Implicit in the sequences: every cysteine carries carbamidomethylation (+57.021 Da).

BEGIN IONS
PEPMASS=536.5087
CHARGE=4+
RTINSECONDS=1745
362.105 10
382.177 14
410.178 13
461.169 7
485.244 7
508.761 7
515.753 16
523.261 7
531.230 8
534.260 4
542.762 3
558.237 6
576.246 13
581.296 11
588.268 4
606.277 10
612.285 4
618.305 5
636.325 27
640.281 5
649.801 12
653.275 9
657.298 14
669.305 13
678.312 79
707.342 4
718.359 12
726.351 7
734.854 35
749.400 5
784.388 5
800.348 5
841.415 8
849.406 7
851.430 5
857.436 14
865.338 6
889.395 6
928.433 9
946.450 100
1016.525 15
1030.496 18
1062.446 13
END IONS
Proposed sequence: TLSCNVLGSAGHPMHGTEFK
ID confidence: 99%
Other candidates: none
Modifications: only the fixed ones
Formula: C91H143N27O29S2
Calculated mass: 2141.9986 Da
Mass error: +3.3 ppm
Explained intensity: 61%
Backbone bonds with an ion: 10 of 19
Precursor neutral mass: 2142.006 Da
Order taken from the database: T1-C4, A10-H12, G16-K20
Ion assignments: 581.296: y5, 718.359: y6, 849.406: y7, 946.450: y8, 606.277: y11^2+, 649.801: y12^2+, 678.312: y13^2+, 734.854: y14^2+, 784.388: y15^2+, 523.261: y15^3+, 841.415: y16^2+, 576.246: b5, 928.433: y8-H2O, 669.305: y13-H2O^2+, 726.351: y14-NH3^2+, 558.237: b5-H2O, 657.298: b6-H2O, 653.275: int PMHGTE

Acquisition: Sample source (organism): Arabidopsis thaliana. Conditions of this sample: strain: Col-0; time: 2.5 weeks growth; medium: soil, 16 hour photoperiod. The peptides come from proteins digested with trypsin. MS/MS acquired on Q Exactive.